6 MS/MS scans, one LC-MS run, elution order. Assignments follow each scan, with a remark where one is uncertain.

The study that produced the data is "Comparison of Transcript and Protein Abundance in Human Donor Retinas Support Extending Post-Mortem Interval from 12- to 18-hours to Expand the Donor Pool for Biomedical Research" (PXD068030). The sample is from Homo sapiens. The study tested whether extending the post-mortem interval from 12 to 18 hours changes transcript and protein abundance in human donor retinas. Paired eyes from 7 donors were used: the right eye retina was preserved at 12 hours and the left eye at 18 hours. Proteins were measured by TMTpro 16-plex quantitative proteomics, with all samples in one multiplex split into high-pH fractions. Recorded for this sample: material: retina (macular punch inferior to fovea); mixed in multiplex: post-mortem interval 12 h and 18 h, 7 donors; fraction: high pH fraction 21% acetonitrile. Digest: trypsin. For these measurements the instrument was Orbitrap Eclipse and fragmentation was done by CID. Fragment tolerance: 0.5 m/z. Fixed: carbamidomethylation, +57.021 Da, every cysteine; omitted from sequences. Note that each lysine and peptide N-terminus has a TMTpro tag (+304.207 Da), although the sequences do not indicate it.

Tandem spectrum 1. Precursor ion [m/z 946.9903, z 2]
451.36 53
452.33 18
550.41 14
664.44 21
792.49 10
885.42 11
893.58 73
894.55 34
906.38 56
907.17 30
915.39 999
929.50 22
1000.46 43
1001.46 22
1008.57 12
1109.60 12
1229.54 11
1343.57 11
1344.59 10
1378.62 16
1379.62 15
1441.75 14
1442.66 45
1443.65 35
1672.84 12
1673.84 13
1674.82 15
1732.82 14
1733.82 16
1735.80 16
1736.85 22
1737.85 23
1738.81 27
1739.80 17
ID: M[+15.9949]TCATDTQNVK [probable, 90%]
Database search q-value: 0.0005
Neutral mass: 1891.966 Da
Assignments:
y5: 893.58
y1: 451.36
b10: 1442.66
b6: 1000.46
b10 13C: 1443.65
y5 13C: 894.55
b6 13C: 1001.46
y3: 664.44
y2: 550.41
b9: 1343.57
b5: 885.42
b8: 1229.54
b9 13C: 1344.59
y4: 792.49

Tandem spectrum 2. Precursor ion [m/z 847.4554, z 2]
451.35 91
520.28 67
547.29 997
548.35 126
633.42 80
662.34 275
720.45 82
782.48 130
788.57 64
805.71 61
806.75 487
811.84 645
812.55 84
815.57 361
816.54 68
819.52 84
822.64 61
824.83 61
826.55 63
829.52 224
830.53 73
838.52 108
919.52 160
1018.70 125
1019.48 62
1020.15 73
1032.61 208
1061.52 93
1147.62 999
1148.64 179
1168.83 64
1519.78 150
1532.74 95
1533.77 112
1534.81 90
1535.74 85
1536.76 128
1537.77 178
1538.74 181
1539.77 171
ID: SQLSQALN[+0.9840]GLSDR [confident, 99%]
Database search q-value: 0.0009
Neutral mass: 1692.896 Da
Assignments:
b8: 1147.62
y5: 547.29
y6: 662.34
b7: 1032.61
b8 13C: 1148.64
b6: 919.52
b12: 1519.78
y5 13C: 548.35
p-H2O^2: 838.52
y10: 1061.52
b4: 720.45
b3: 633.42
b2: 520.28

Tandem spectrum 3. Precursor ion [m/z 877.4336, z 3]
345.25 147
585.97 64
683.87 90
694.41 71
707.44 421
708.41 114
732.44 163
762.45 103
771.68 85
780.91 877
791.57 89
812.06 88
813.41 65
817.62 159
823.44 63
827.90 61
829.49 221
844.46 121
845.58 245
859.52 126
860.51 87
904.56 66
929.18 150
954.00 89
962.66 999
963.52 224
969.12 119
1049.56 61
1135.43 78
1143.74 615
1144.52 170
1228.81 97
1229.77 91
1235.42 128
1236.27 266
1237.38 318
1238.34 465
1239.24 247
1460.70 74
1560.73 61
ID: GVMDSGYRPNLSPEEAYDLGR [probable, 90%]
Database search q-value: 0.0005
Neutral mass: 2629.279 Da
Assignments:
y17^2: 962.66
b18^2: 1143.74
b4: 707.44
y3: 345.25
b15^2: 969.12
b4 13C: 708.41
b20^2: 1228.81
b12^2: 791.57
y13: 1460.70
y6: 694.41
b14^2: 904.56
b8^2: 585.97
y7: 823.44
y9: 1049.56

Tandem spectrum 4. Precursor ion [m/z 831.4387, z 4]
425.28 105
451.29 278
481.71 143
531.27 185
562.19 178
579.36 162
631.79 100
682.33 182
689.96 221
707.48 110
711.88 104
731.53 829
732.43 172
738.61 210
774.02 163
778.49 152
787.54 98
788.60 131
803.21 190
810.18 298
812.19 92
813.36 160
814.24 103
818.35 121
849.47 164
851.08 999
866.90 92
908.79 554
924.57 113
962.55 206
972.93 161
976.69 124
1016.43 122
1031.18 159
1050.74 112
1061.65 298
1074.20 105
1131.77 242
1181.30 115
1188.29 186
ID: SN[+0.9840]GTIALVDDSEDPGANVSNIQLQQK [probable, 90%]
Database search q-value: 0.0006
Neutral mass: 3321.726 Da
Assignments:
y13^2: 851.08
y14^2: 908.79
y6 or b8: 1061.65
y1: 451.29
y18^2 or b20^2: 1131.77
y10^2: 738.61
b7: 962.55
b21^2: 1188.29
y6^2 or b8^2: 531.27
b6: 849.47
y11^2: 774.02
y2: 579.36
b18^2: 1031.18
b5: 778.49
y16^2: 1016.43
y19^2: 1181.30
b16^2: 924.57
y3: 707.48
y17^2: 1074.20
b13^2: 812.19

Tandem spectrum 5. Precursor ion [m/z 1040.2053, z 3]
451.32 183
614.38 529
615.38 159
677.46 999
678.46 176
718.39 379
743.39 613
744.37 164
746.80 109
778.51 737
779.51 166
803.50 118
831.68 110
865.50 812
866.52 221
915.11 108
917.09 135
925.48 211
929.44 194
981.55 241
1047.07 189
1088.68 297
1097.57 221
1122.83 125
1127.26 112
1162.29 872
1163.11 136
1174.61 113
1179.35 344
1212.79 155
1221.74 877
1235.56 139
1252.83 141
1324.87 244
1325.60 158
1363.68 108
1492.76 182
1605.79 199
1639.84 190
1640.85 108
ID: DLCDGQLEGAEIGSTEITFTPEK [probable, 90%]
Neutral mass: 3117.594 Da
Assignments:
y3: 677.46
b20^2: 1221.74
b19-H2O^2: 1162.29
b5: 865.50
y4: 778.51
b18-H2O^2 or b7-H2O: 1088.68
b16-H2O^2: 981.55
b18^2: 1097.57
b5 13C: 866.52
y5: 925.48
b12: 1605.79
b17^2: 1047.07
y1: 451.32
b11: 1492.76
y3 13C: 678.46
y4 13C: 779.51
b22-H2O^2: 1325.60
b20-H2O^2: 1212.79
b8: 1235.56
b15-H2O^2: 917.09
b12^2: 803.50
b11^2: 746.80
b10: 1363.68

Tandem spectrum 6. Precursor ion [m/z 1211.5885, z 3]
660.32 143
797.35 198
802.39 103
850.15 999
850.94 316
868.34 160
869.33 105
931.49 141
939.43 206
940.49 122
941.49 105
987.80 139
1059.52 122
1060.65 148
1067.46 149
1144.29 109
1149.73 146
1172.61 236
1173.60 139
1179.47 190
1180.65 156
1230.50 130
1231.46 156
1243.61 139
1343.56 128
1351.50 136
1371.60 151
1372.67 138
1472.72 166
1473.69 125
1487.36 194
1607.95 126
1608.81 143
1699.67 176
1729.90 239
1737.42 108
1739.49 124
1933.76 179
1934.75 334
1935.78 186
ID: LLEAAEQLAQTGECDPEEIYQAAHQLEDR with an M+1 precursor [likely, 65%]; LLEAAEQLAQ[+0.9840]TGECDPEEIYQAAHQLEDR [unlikely, 5%]; LLEAAEQLAQTGECDPEEIYQ[+0.9840]AAHQLEDR [unlikely, 5%]
Neutral mass: 3631.744 Da (M+1 peak)
Assignments (first sequence):
y14^2: 850.15
b8: 1172.61
y8: 939.43
y6: 797.35
b15: 1933.76
b11 or y12: 1472.72
y7: 868.34
b10: 1371.60
y9: 1067.46
b3 or y5: 660.32
b6: 931.49
b8 13C: 1173.60
y16^2: 987.80
b9: 1243.61
b10 13C: 1372.67
y23^2: 1351.50
y10: 1230.50
y11: 1343.56
y28^2: 1607.95
b7: 1059.52
y8 13C: 940.49
y7 13C: 869.33
b5: 802.39